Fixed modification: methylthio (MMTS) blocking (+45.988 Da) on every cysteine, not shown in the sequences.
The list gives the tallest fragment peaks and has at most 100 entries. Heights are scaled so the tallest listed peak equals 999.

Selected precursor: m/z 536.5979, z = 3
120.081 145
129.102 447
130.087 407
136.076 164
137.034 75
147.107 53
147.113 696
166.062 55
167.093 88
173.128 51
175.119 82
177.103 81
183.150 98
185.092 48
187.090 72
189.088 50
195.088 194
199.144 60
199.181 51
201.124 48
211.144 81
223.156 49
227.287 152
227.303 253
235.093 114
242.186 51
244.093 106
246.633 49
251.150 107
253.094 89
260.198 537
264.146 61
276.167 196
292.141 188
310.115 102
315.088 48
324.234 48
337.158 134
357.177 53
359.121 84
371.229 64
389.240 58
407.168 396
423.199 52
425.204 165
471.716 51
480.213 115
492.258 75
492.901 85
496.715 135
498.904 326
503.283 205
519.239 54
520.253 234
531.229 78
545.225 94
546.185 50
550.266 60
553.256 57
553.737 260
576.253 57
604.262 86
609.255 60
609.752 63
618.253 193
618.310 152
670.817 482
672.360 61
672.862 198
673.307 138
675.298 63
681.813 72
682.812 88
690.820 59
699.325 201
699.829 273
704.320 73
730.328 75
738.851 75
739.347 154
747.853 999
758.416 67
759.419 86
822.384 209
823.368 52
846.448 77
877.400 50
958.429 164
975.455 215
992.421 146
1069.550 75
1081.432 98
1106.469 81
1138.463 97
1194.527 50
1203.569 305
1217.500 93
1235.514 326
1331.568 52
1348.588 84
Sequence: LPGHDIH(+15.99)GFDNEIK (confidence 0.70)
Measured neutral mass: 1606.772 Da
Annotation: 120.081 [F immonium], 129.102 [y(1)-H2O], 130.087 [y(1)-NH3], 147.113 [y(1)], 167.093 [internal GH-CO], 183.150 [a(2)], 195.088 [internal GH], 211.144 [b(2)], 242.186 [y(2)-H2O], 244.093 [internal NE], 253.094 [internal HD], 260.198 [y(2)], 292.141 [internal PGH], 310.115 [internal GHD], 357.177 [internal NEI], 359.121 [internal DNE], 371.229 [y(3)-H2O], 389.240 [y(3)], 407.168 [internal PGHD], 423.199 [internal GHDI], 492.258 [a(5)], 498.904 [y(13) 3+], 503.283 [y(4)], 520.253 [b(5)], 553.256 [b(10) 2+], 618.310 [y(5)], 670.817 [y(11) 2+], 673.307 [internal PGHDIH(+15.99)], 690.820 [y(12)-NH3 2+], 699.325 [y(12) 2+], 699.829 [y(12) 2+ isotope], 738.851 [y(13)-H2O 2+], 739.347 [y(13)-NH3 2+], 747.853 [y(13) 2+], 958.429 [y(8)-NH3], 975.455 [y(8)], 1203.569 [y(10)], 1331.568 [b(12)-NH3], 1348.588 [b(12)]

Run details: Sampled organism(s): Arabidopsis thaliana. Cleavage enzyme: trypsin. How were the spectra acquired? On Orbitrap Exploris 480, using HCD.